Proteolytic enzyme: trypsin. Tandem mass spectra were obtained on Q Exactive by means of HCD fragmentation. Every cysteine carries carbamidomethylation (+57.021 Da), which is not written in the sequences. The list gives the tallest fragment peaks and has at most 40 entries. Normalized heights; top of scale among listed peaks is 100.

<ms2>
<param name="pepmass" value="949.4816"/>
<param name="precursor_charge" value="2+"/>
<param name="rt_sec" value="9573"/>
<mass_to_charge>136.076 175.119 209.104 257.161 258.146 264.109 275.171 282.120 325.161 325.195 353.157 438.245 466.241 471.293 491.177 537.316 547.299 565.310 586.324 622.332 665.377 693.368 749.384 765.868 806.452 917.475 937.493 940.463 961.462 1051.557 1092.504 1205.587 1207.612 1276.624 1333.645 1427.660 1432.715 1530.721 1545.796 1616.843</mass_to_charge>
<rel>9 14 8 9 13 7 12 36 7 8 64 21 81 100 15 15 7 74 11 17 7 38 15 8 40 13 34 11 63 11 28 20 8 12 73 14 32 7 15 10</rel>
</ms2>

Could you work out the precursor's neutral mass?
1896.949 Da, found by subtracting 1.00728 from the m/z and multiplying the difference by 2.

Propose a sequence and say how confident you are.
{"SGHALVGALMPDYDPVQK": "99%"}

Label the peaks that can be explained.
275.171 [y(2)]; 471.293 [y(4)]; 586.324 [y(5)]; 749.384 [y(6)]; 961.462 [y(8)]; 1092.504 [y(9)]; 1205.587 [y(10)]; 1276.624 [y(11)]; 1333.645 [y(12)]; 1432.715 [y(13)]; 1545.796 [y(14)]; 1616.843 [y(15)]; 282.120 [b(3)]; 353.157 [b(4)]; 466.241 [b(5)]; 565.310 [b(6)]; 622.332 [b(7)]; 693.368 [b(8)]; 806.452 [b(9)]; 937.493 [b(10)]; 1427.660 [b(14)]; 257.161 [y(2)-H2O]; 258.146 [y(2)-NH3]; 264.109 [b(3)-H2O]; 547.299 [b(6)-H2O]; 325.161 [a(4)]; 438.245 [a(5)]; 537.316 [a(6)]; 665.377 [a(8)]; 209.104 [HA internal]; 491.177 [PDYD internal]; 136.076 [imm(Y)]

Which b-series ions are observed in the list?
b3, b4, b5, b6, b7, b8, b9, b10 and b14.